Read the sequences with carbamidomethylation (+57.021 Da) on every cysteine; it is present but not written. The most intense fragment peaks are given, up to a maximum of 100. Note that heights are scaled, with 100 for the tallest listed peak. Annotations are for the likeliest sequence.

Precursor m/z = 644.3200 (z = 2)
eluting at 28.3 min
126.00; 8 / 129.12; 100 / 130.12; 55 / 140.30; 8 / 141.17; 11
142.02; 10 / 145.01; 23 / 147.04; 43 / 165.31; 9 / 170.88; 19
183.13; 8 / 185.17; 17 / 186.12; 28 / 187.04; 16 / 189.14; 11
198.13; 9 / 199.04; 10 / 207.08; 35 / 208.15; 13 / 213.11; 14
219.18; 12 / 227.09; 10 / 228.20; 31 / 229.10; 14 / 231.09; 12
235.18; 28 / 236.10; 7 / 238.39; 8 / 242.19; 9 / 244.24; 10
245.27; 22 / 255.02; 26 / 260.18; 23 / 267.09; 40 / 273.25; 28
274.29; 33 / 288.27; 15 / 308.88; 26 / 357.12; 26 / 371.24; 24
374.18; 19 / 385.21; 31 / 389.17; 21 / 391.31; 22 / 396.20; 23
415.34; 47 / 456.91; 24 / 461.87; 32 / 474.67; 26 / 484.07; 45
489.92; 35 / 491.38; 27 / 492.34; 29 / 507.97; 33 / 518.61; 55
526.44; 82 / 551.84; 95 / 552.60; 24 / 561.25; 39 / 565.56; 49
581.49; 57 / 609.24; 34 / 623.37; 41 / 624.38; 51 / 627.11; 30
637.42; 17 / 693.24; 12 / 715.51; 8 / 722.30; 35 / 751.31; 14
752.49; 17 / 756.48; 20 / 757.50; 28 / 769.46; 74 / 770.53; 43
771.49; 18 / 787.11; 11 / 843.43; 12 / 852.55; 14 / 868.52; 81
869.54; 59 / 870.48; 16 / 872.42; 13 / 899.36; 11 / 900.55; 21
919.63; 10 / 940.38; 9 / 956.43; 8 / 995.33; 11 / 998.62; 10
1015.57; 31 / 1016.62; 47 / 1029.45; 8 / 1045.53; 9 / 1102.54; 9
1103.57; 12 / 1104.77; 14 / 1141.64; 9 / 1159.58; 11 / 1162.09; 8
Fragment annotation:
147.04: y1
260.18: y2
389.17: y3
526.44: y4
769.46: y6
385.21: y6(2+)
868.52: y7
1015.57: y8
1102.54: y9
551.84: y9(2+)
1159.58: y10
129.12: b2
186.12: b3
273.25: b4
899.36: b9
371.24: y3-H2O
637.42: y5-H2O
245.27: a4
1141.64: b11 or y10-H2O
770.53: y6 isotope
Call: GAGSFVNEHEIK
ID confidence: 99%
Elemental formula: C56H86N16O19
Error: -0.1 ppm
Share of listed intensity explained: 31%
Cleavages seen: 9 of 11
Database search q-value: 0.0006
Taxon: Fusarium oxysporum
Precursor neutral mass: 1286.625 Da
Residues whose order the peaks leave open: G1-A2, N7-E8

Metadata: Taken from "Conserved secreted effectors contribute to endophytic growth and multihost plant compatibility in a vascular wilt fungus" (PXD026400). The sample analysed here came from Fusarium oxysporum f. sp. lycopersici 4287. The sample: strain: 4287; extract: secreted proteins, 3 kDa cutoff concentrate, in-gel trypsin digest. The protease used was trypsin. Analysis was carried out on LTQ Orbitrap Elite. MS2 resolution: low (0.5 m/z tolerance).